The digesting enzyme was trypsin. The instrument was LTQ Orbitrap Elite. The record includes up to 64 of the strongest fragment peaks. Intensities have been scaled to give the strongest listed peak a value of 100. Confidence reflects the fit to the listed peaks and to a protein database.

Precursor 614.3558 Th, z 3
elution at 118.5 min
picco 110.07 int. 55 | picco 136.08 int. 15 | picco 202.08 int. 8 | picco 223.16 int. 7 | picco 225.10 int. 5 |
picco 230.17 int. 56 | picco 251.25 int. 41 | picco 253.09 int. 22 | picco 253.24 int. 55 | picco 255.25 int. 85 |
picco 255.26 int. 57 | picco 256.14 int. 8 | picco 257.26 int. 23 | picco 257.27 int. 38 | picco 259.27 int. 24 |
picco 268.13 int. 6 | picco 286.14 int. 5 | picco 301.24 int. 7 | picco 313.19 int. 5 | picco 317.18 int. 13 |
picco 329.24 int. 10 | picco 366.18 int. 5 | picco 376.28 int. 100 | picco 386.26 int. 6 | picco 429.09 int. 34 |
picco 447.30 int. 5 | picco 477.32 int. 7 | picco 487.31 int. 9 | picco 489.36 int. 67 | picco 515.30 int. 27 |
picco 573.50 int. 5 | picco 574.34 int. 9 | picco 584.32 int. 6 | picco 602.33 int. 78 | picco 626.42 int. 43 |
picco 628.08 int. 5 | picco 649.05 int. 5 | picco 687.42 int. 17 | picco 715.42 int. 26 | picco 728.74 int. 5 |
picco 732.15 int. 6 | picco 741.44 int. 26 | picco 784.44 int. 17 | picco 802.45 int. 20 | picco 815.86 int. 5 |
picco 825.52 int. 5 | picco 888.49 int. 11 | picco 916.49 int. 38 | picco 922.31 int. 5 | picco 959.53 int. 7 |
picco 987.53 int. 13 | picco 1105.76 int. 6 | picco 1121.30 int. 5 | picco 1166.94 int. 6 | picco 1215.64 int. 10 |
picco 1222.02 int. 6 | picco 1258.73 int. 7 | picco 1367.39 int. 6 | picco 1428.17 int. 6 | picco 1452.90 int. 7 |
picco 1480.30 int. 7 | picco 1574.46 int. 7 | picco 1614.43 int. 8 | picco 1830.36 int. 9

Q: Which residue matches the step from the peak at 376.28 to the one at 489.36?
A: The residue mass of leucine or isoleucine (L/I) is 113.08, which matches the gap of 113.08.

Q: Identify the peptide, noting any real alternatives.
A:
#1 [TMT6plex]-VGESLSNAIDHIK[TMT6plex] | 99%

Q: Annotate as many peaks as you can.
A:
- 110.07: immonium H
- 202.08: int. SN
- 225.10: int. DH-CO
- 230.17: cleaved tag
- 253.09: int. DH
- 301.24: a1
- 329.24: b1
- 366.18: int. IDH
- 376.28: y1
- 386.26: b2
- 487.31: a3
- 489.36: y2
- 515.30: b3
- 574.34: a4
- 584.32: b4-H2O
- 602.33: b4
- 626.42: y3
- 687.42: a5
- 715.42: b5
- 741.44: y4
- 784.44: b6-H2O
- 802.45: b6
- 888.49: a7
- 916.49: b7
- 959.53: a8
- 987.53: b8
- 1215.64: b10

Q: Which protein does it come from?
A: Apolipoprotein A-II (A0A3Q2DAA4), residues 154 to 166.

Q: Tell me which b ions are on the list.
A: b1, b2, b3, b4, b5, b6, b7, b8 and b10.